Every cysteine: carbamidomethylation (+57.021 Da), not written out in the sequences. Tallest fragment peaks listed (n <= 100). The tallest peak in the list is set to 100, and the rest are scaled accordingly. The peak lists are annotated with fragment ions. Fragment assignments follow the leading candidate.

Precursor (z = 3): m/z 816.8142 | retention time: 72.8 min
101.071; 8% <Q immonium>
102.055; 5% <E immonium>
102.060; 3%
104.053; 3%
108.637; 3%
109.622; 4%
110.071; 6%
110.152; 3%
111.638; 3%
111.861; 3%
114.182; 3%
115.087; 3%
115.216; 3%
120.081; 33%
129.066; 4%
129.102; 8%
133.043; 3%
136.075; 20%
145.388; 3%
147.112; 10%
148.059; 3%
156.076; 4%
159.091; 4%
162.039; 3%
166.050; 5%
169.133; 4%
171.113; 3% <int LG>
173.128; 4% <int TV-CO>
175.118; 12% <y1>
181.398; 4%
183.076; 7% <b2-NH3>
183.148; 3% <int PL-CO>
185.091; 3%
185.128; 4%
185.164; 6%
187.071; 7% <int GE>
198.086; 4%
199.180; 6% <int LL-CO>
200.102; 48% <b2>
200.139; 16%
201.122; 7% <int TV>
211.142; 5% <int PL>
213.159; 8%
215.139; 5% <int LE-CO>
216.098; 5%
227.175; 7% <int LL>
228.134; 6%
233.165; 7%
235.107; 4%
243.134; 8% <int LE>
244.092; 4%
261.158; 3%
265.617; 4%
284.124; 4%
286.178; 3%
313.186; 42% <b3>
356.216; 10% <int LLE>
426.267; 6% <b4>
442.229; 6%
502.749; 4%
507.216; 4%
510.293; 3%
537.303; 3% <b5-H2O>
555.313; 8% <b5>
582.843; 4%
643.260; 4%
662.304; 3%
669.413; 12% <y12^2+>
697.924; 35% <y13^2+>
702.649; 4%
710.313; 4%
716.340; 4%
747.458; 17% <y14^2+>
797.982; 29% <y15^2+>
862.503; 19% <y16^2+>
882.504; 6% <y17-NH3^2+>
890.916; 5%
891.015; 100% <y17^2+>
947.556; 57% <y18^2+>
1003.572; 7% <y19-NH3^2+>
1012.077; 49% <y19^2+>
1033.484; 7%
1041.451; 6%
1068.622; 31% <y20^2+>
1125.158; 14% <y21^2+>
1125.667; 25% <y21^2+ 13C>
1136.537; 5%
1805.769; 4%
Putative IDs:
#1 AQLLELGETVGPVTATTRPLLLR 0.99
Elemental formula: C109H190N30O33; Error: +3.9 ppm; Intensity explained: 67%; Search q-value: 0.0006; Protein match: LEM domain-containing protein 2 (LOC116297582, A0A6P8HZ84); Precursor neutral mass: 2447.421 Da; Order not fixed by the main ion series: A1-Q2, P12-L22

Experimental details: Derived from Actinia fragacea. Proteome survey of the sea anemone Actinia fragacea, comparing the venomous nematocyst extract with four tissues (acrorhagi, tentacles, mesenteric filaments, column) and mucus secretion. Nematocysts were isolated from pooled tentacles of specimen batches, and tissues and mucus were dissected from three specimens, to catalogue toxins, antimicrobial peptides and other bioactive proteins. Sample conditions: material: nematocysts; extract: SDT buffer protein extract, trypsin digest. The proteins were cleaved with trypsin. The experiment used Q Exactive HF as its mass spectrometer.